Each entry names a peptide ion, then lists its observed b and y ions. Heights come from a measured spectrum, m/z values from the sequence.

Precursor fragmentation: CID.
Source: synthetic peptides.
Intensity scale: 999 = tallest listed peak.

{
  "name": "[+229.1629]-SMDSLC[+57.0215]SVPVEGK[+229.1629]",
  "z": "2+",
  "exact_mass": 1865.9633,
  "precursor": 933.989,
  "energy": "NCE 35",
  "ions": [[317.20, 30, "b1"], [376.28, 30, "y1"], [433.30, 160, "y2"], [448.24, 30, "b2"], [562.34, 140, "y3"], [563.27, 430, "b3"], [650.30, 70, "b4"], [661.41, 20, "y4"], [758.46, 999, "y5"], [763.39, 100, "b5"], [857.53, 90, "y6"], [923.42, 40, "b6"], [944.56, 70, "y7"], [1010.45, 150, "b7"], [1104.59, 120, "y8"], [1109.52, 380, "b8"], [1206.57, 10, "b9"], [1217.68, 40, "y9"], [1304.71, 350, "y10"], [1305.64, 180, "b10"], [1419.74, 40, "y11"], [1434.68, 90, "b11"], [1491.70, 20, "b12"], [1550.78, 20, "y12"]]
}

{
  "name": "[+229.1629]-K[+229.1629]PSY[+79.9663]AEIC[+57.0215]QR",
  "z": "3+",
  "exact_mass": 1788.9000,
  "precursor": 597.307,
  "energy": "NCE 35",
  "ions": [[175.12, 30, "y1"], [288.65, 20, "y4++"], [294.22, 999, "b1++"], [303.18, 70, "y2"], [342.74, 20, "b2++"], [386.26, 60, "b3++"], [463.21, 220, "y3"], [507.77, 70, "b4++"], [510.20, 20, "y7++"], [543.29, 170, "b5++"], [553.72, 90, "y8++"], [576.29, 370, "y4"], [587.43, 340, "b1"], [602.25, 120, "y9++"], [607.81, 460, "b6++"], [664.36, 300, "b7++"], [705.33, 100, "y5"], [744.37, 220, "b8++"], [771.51, 40, "b3"], [776.37, 210, "y6"], [808.40, 330, "b9++"], [1019.40, 50, "y7"], [1106.43, 90, "y8"], [1203.49, 529, "y9"]]
}

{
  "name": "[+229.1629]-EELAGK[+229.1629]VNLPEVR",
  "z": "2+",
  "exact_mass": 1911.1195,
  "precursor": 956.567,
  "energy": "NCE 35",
  "ions": [[274.19, 150, "y2"], [359.21, 210, "b1"], [403.23, 20, "y3"], [488.26, 549, "b2"], [500.28, 490, "y4"], [543.83, 20, "b6++"], [592.37, 30, "y8++"], [593.37, 10, "b7++"], [601.34, 370, "b3"], [613.37, 210, "y5"], [620.88, 90, "y9++"], [650.39, 260, "b8++"], [656.40, 100, "y10++"], [672.38, 330, "b4"], [706.93, 360, "b9++"], [712.94, 460, "y11++"], [727.41, 470, "y6"], [729.40, 90, "b5"], [755.46, 60, "b10++"], [777.46, 809, "y12++"], [819.98, 390, "b11++"], [826.48, 330, "y7"], [869.51, 460, "b12++"], [1086.66, 539, "b6"], [1183.74, 130, "y8"], [1185.72, 300, "b7"], [1240.76, 709, "y9"], [1299.77, 440, "b8"], [1311.79, 490, "y10"], [1412.85, 999, "b9"], [1424.88, 400, "y11"], [1509.90, 20, "b10"], [1553.92, 280, "y12"], [1638.95, 919, "b11"], [1738.02, 450, "b12"]]
}

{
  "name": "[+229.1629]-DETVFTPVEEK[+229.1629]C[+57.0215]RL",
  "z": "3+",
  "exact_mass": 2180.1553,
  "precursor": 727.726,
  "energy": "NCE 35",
  "ions": [[345.20, 294, "b1"], [403.25, 294, "y4++"], [448.23, 59, "y3"], [467.77, 470, "y5++"], [474.24, 294, "b2"], [532.29, 117, "y6++"], [575.29, 294, "b3"], [630.35, 999, "y8++"], [674.36, 999, "b4"], [680.88, 294, "y9++"], [754.41, 411, "y10++"], [803.94, 176, "y11++"], [805.49, 117, "y4"], [821.42, 646, "b5"], [854.47, 646, "y12++"], [867.47, 294, "b11++"], [918.99, 411, "y13++"], [922.47, 646, "b6"], [934.53, 176, "y5"], [947.49, 235, "b12++"], [1063.58, 176, "y6"], [1118.59, 59, "b8"], [1162.65, 59, "y7"], [1247.64, 176, "b9"], [1259.70, 470, "y8"], [1360.75, 117, "y9"], [1376.68, 59, "b10"], [1507.81, 59, "y10"]]
}

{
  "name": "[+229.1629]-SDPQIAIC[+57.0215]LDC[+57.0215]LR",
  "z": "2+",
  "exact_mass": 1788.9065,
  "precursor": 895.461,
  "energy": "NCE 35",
  "ions": [[317.20, 60, "b1"], [432.23, 879, "b2"], [448.23, 220, "y3"], [475.23, 20, "y7++"], [563.26, 20, "y4"], [657.34, 70, "b4"], [676.34, 20, "y5"], [770.42, 110, "b5"], [836.38, 90, "y6"], [841.46, 80, "b6"], [949.46, 50, "y7"], [954.55, 110, "b7"], [1020.50, 120, "y8"], [1114.58, 40, "b8"], [1133.58, 50, "y9"], [1227.66, 20, "b9"], [1261.64, 10, "y10"], [1342.69, 170, "b10"], [1358.69, 999, "y11"], [1473.72, 30, "y12"], [1502.72, 10, "b11"], [1615.80, 20, "b12"]]
}

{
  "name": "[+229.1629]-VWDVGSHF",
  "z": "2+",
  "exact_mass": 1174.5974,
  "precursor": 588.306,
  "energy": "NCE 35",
  "ions": [[303.15, 170, "y2"], [329.24, 50, "b1"], [390.18, 40, "y3"], [424.19, 10, "y7++"], [447.20, 80, "y4"], [505.77, 669, "b7++"], [515.32, 549, "b2"], [546.27, 629, "y5"], [630.34, 999, "b3"], [661.29, 10, "y6"], [729.41, 130, "b4"], [786.43, 160, "b5"], [847.37, 40, "y7"], [873.47, 569, "b6"], [1010.53, 10, "b7"]]
}

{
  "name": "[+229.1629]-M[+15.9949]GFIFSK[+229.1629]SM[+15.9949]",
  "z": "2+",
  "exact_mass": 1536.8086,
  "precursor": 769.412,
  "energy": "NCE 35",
  "ions": [[377.21, 200, "b1"], [434.23, 60, "b2"], [581.30, 280, "b3"], [610.34, 100, "y3"], [643.37, 729, "b7++"], [686.89, 999, "b8++"], [694.38, 410, "b4"], [697.38, 300, "y4"], [841.45, 240, "b5"], [844.44, 440, "y5"], [928.48, 80, "b6"], [957.53, 240, "y6"], [1104.60, 50, "y7"], [1161.62, 390, "y8"], [1285.74, 10, "b7"], [1372.77, 20, "b8"]]
}

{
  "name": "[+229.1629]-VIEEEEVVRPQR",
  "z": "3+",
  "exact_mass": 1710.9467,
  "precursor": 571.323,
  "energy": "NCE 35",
  "ions": [[175.12, 90, "y1"], [278.67, 20, "y4++"], [328.20, 30, "y5++"], [329.24, 160, "b1"], [377.74, 559, "y6++"], [400.23, 300, "y3"], [442.32, 999, "b2"], [506.78, 729, "y8++"], [556.33, 60, "y4"], [635.82, 60, "y10++"], [655.40, 20, "y5"], [656.87, 240, "b9++"], [692.36, 380, "y11++"], [700.41, 440, "b4"], [705.40, 20, "b10++"], [754.47, 10, "y6"], [769.42, 559, "b11++"], [829.45, 420, "b5"], [958.49, 370, "b6"], [1057.56, 90, "b7"], [1156.63, 20, "b8"]]
}

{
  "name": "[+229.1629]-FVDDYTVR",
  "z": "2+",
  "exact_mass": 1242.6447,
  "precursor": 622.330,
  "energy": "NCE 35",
  "ions": [[175.12, 10, "y1"], [274.19, 20, "y2"], [375.24, 10, "y3"], [377.24, 70, "b1"], [476.31, 100, "b2"], [538.30, 999, "y4"], [591.33, 649, "b3"], [653.33, 549, "y5"], [706.36, 979, "b4"], [768.35, 60, "y6"], [867.42, 100, "y7"], [869.42, 80, "b5"], [970.47, 110, "b6"], [1069.54, 100, "b7"]]
}

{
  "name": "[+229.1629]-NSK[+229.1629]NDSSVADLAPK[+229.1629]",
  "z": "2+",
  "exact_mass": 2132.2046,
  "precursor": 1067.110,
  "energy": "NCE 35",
  "ions": [[344.21, 10, "b1"], [376.28, 160, "y1"], [471.79, 50, "y7++"], [473.33, 999, "y2"], [544.37, 150, "y3"], [596.32, 10, "b7++"], [657.45, 470, "y4"], [738.89, 300, "b10++"], [772.48, 60, "y5"], [788.50, 50, "b3"], [795.43, 80, "b11++"], [830.95, 170, "b12++"], [843.51, 90, "y6"], [851.99, 50, "y12++"], [879.48, 20, "b13++"], [895.51, 50, "y13++"], [902.55, 70, "b4"], [942.58, 30, "y7"], [1017.57, 799, "b5"], [1029.61, 30, "y8"], [1104.60, 20, "b6"], [1116.65, 330, "y9"], [1191.64, 50, "b7"], [1231.67, 30, "y10"], [1290.71, 90, "b8"], [1345.72, 30, "y11"], [1361.74, 90, "b9"], [1476.77, 809, "b10"], [1589.85, 230, "b11"], [1660.89, 559, "b12"], [1757.94, 10, "b13"], [1790.01, 10, "y13"]]
}

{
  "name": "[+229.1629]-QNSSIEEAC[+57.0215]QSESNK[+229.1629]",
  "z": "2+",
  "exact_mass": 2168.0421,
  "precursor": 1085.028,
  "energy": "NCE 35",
  "ions": [[358.23, 150, "b1"], [376.28, 160, "y1"], [472.27, 190, "b2"], [490.32, 150, "y2"], [541.26, 40, "y7++"], [559.30, 260, "b3"], [576.78, 20, "y8++"], [577.35, 579, "y3"], [646.34, 460, "b4"], [705.82, 10, "y10++"], [706.39, 180, "y4"], [759.42, 440, "b5"], [793.43, 500, "y5"], [888.46, 839, "b6"], [906.42, 20, "y14++"], [921.48, 210, "y6"], [1017.51, 999, "b7"], [1088.54, 170, "b8"], [1152.55, 839, "y8"], [1248.57, 220, "b9"], [1281.59, 679, "y9"], [1376.63, 260, "b10"], [1410.64, 639, "y10"], [1463.66, 110, "b11"], [1523.72, 200, "y11"], [1592.71, 310, "b12"], [1610.75, 190, "y12"], [1679.74, 110, "b13"], [1697.78, 180, "y13"], [1793.78, 190, "b14"], [1811.83, 300, "y14"]]
}